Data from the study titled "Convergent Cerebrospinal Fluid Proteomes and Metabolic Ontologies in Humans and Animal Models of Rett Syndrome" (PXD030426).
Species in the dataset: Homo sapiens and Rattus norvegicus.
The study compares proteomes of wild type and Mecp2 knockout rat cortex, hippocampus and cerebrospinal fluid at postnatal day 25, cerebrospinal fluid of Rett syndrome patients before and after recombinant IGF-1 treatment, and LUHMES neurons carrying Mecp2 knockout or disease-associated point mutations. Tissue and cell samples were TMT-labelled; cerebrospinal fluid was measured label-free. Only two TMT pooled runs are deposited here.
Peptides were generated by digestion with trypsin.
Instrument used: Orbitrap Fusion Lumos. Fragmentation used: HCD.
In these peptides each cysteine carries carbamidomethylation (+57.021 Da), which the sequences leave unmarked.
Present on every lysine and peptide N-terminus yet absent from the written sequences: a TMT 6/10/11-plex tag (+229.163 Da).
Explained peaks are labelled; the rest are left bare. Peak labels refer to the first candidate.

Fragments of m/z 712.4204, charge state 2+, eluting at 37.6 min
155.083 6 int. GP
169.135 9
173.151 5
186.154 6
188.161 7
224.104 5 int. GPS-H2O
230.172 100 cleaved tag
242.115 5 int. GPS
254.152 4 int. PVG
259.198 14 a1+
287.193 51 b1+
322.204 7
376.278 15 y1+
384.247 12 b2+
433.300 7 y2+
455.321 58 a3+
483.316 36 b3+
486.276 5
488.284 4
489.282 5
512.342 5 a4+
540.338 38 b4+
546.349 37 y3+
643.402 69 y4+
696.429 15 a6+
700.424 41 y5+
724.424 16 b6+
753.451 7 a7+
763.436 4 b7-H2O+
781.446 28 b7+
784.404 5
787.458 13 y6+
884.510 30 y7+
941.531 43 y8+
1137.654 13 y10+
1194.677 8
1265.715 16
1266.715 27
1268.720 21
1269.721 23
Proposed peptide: GPVGPSGPP(+15.99)GK
Probability: 90%
Not ruled out: none close
Formula: C58[13C]8H108N14[15N]2O18; Precursor error: +1.8 ppm; Bonds covered: 10 of 10; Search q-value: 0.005; Protein match: Collagen alpha-1(III) chain (COL3A1, P02461); Neutral mass: 1422.826 Da; Stretches of unproven order: none